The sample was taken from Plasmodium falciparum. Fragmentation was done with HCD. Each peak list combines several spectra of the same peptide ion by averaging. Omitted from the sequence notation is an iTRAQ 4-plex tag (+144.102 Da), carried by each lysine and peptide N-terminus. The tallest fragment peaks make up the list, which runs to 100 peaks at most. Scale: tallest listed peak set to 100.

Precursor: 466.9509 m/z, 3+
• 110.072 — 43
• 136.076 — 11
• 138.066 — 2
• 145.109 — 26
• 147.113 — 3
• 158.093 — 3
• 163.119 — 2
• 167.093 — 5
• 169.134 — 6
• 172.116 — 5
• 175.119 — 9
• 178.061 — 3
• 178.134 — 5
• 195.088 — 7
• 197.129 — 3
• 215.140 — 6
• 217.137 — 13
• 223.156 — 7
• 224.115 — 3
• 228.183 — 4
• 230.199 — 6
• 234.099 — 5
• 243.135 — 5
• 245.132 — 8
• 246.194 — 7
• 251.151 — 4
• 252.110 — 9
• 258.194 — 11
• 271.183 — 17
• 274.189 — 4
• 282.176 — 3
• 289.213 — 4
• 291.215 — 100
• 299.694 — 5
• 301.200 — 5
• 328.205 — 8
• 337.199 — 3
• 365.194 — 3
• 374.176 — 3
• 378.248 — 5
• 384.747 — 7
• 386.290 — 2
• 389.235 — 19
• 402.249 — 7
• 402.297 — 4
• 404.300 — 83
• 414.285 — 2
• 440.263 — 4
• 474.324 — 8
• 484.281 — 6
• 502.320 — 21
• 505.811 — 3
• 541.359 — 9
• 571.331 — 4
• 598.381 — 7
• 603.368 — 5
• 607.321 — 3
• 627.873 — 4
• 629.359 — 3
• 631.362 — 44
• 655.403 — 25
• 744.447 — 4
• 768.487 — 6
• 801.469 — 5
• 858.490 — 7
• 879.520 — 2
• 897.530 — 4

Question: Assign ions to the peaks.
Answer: 291.22 y1 +K, 404.30 y2 +I, 541.36 y3 +H, 271.18 y3²⁺, 598.38 y4 +G, 299.69 y4²⁺, 655.40 y5 +G, 328.21 y5²⁺, 768.49 y6 +I, 384.75 y6²⁺, 897.53 y7 +E, 505.81 y8²⁺ +I, 571.33 y9²⁺ +M, 258.19 b1 +I, 389.24 b2 +M, 502.32 b3 +I, 631.36 b4 +E, 744.45 b5 +I, 801.47 b6 +G, 858.49 b7 +G, 274.19 y1-NH3, 386.29 y2-H2O, 879.52 y7-H2O, 440.26 y7-H2O²⁺, 230.20 a1, 474.32 a3, 603.37 a4, 167.09 int. GH-CO, 195.09 int. GH, 215.14 int. IE-CO, 217.14 int. MI-CO, 223.16 int. HI-CO, 243.14 int. IE, 245.13 int. MI, 251.15 int. HI, 252.11 int. GGH, 365.19 int. IGGH, 374.18 int. MIE, 110.07 Imm-H, 145.11 tag ion

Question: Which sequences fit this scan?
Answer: IMIEIGGHIK, confident